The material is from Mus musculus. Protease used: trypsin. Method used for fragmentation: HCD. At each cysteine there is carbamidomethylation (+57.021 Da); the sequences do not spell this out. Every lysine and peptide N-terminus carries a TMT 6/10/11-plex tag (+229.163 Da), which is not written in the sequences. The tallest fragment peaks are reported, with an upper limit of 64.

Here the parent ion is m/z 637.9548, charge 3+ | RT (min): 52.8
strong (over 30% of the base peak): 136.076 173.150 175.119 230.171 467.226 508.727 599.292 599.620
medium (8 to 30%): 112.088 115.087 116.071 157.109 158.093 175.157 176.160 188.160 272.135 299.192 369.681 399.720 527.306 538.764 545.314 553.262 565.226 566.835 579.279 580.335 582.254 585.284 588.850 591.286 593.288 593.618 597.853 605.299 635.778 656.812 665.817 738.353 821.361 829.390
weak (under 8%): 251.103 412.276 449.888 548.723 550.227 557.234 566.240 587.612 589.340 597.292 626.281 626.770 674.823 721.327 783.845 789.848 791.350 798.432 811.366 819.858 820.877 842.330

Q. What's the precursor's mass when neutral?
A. Result 1910.843 Da; calc: (m/z − 1.00728) × 3.

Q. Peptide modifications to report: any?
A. Yes, as follows: phosphorylation on S1.

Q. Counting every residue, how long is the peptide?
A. 12 residues in total.

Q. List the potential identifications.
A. S(ph)IDRDYDRDYER
Confidence in the match: confident, 99%

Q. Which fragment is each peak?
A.
| m/z | ion |
|---|---|
| 175.119 | y1 |
| 467.226 | y3 |
| 582.254 | y4 |
| 738.353 | y5 |
| 369.681 | y5++ |
| 508.727 | y7++ |
| 566.240 | y8++ |
| 157.109 | y1-H2O |
| 158.093 | y1-NH3 |
| 565.226 | y4-NH3 |
| 721.327 | y5-NH3 |
| 557.234 | y8-H2O++ |
| 635.778 | y9-NH3++ |
| 412.276 | b2-H3PO4 |
| 527.306 | b3-H3PO4 |
| 798.432 | b5-H3PO4 |
| 399.720 | b5-H3PO4++ |
| 538.764 | b7-H3PO4++ |
| 597.292 | a3 |
| 605.299 | prec-H3PO4+++ |
| 272.135 | internal-DR |
| 550.227 | internal-DRDY |
| 112.088 | imm R-NH3 |
| 136.076 | imm Y |
| 230.171 | cleaved tag |

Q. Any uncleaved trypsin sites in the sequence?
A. The enzyme failed to cut after R4 and R8, giving a count of 2.

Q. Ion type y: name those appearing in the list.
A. y1, y3, y4, y5, y7 and y8.